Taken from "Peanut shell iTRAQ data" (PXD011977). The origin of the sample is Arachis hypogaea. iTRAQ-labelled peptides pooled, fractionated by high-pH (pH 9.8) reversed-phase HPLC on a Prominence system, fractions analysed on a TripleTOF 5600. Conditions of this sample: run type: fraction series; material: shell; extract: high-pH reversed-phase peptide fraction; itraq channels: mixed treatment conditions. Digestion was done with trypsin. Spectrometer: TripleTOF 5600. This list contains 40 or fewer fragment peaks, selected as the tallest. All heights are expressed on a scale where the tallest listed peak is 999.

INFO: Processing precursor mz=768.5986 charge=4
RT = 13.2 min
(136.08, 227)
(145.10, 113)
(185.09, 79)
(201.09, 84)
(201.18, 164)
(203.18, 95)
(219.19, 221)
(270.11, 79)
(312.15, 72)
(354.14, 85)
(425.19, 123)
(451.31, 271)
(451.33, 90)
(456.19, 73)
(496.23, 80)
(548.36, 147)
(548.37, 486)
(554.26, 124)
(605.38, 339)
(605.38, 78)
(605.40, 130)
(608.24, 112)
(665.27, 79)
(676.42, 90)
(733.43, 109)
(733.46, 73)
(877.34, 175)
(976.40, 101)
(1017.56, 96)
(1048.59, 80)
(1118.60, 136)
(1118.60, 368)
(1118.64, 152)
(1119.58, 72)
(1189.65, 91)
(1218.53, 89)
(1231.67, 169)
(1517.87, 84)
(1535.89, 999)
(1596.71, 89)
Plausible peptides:
1. MYQGGAGPDVGGAGAAEDDYAPSGGSGAGPK(itraq8) (prob. 0.90)
Molecular formula: C122[13C]7H195N36[15N]O48S; Calculated monoisotopic mass: 3070.3881 Da; Cleavages seen: 12 of 30; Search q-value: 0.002; Protein: Heat shock cognate 70 kDa protein (Ahy_B06g081994, A0A444YMG7); Location: 569-599; Organism: Arachis hypogaea; Neutral mass: 3070.365 Da; Order taken from the database: M1-A6, P8-D9, G11-G14, A15-Y20, P22-S26
Ions assigned: {"y(2)": 548.37, "y(10)": 1118.60, "y(1)": 451.31, "imm. Y": 136.08, "b(9)": 877.34, "b(6)": 608.24, "b(10)": 976.40, "y(11)": 1189.65, "y(4)": 676.42, "b(14)": 1218.53, "b(7)": 665.27, "y(3)": 605.38, "y(5)": 733.46}